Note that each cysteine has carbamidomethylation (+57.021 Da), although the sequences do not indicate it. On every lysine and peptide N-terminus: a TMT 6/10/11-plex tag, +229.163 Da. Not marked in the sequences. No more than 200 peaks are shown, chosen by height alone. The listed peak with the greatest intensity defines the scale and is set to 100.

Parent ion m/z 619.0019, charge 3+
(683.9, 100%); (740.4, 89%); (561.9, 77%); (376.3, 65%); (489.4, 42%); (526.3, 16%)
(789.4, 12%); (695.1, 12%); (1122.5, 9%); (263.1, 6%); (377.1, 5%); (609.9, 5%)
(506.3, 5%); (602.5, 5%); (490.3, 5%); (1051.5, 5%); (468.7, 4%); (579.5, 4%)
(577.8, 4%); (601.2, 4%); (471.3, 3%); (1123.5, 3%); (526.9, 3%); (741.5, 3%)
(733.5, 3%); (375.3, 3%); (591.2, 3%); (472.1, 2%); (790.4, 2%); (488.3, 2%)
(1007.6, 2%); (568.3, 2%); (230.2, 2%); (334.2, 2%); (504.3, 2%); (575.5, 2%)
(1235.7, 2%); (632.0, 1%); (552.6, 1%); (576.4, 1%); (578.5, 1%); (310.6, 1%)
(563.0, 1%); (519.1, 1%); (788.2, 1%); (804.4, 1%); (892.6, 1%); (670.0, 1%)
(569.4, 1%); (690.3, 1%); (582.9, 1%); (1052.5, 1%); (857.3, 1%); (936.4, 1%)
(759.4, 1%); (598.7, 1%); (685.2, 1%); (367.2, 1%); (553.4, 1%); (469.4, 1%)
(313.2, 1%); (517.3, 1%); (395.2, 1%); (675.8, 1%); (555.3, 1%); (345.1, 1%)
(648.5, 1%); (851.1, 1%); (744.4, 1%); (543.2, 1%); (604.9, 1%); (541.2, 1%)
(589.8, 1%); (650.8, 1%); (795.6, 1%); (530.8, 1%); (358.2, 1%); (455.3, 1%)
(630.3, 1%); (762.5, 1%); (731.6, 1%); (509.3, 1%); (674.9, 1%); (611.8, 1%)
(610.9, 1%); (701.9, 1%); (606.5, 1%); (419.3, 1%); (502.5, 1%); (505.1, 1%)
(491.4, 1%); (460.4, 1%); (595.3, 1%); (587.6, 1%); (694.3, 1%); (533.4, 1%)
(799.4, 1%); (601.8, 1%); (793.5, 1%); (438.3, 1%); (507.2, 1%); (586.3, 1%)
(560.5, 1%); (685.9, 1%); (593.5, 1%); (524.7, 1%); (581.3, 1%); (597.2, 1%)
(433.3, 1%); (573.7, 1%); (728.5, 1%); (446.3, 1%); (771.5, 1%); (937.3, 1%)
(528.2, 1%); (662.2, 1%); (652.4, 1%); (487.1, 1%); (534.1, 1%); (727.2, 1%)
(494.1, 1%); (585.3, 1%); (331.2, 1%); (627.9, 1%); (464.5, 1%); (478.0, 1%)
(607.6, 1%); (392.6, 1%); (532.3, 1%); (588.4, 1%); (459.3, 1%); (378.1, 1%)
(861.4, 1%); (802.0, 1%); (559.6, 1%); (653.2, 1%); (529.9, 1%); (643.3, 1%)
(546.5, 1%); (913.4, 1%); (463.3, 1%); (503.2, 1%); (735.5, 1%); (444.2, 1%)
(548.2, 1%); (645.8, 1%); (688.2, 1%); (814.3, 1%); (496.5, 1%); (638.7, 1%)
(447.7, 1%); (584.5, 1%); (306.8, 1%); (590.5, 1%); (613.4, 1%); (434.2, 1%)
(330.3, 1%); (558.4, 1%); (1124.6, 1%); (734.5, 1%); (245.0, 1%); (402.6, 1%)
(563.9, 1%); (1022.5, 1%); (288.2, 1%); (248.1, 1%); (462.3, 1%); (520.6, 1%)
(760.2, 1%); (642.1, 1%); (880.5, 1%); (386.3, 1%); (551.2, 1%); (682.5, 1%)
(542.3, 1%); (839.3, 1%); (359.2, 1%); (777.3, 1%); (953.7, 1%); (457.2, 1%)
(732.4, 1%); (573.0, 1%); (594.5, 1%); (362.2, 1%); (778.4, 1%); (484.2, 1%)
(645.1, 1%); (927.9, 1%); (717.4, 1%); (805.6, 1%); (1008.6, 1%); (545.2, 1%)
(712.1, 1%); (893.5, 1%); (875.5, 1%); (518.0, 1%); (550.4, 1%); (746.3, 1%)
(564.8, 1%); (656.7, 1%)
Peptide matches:
- ETDDVFDALMLK (prob. 99%)
Molecular formula: C77[13C]8H137N15[15N]2O26S | Calculated mass: 1853.9850 Da | Error: -0.6 ppm | Measured neutral mass: 1853.984 Da | Order not fixed by the main ion series: E1-V5, L9-M10
Assignments: 376.3 (y1); 377.1 (y1 iso1); 468.7 (b6(2+)); 489.4 (y2); 490.3 (y2 iso1); 526.3 (b7(2+)); 561.9 (b8(2+)); 602.5 (y3-18); 683.9 (b10(2+)); 733.5 (y4); 734.5 (y4 iso1); 740.4 (b11(2+)); 789.4 (b5); 790.4 (b5 iso1); 1051.5 (b7); 1052.5 (b7 iso1); 1122.5 (b8); 1123.5 (b8 iso1)

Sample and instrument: Origin (species): Homo sapiens. Sample details: fraction: 2. The sample was digested using trypsin. Setup: Orbitrap Fusion Lumos, CID. Fragment tolerance: 0.5 m/z.